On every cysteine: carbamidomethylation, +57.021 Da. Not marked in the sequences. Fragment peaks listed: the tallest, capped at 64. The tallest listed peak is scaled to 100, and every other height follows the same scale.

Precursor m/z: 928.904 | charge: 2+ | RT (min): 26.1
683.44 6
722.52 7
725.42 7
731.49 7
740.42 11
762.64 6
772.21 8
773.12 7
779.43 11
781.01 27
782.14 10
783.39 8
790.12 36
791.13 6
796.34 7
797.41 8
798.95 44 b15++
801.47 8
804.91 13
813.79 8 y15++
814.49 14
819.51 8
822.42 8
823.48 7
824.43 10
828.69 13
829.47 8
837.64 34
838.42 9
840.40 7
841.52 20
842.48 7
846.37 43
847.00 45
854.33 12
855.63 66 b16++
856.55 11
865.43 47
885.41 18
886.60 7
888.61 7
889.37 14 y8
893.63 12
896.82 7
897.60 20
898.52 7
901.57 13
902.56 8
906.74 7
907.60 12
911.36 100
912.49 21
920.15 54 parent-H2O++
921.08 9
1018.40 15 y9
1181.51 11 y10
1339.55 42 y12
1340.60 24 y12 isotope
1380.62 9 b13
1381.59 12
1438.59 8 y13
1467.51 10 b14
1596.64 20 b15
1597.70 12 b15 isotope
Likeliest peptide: TETSVGTYESHSTSELE
Confidence: almost certain
Cleavages seen: 10 of 16
Observed mass: 1855.793 Da
Cleavage: one end was not made by the enzyme
Stretches of unproven order: T1-E2, T3-S4, G6-T7, S10-T13

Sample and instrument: Sample details: run type: standard; material: synthetic tryptic peptide pool. For these measurements the instrument was Orbitrap Fusion ETD and fragmentation was done by CID. Low-resolution MS/MS; allow 0.5 m/z on fragment masses. Material: synthetic peptides.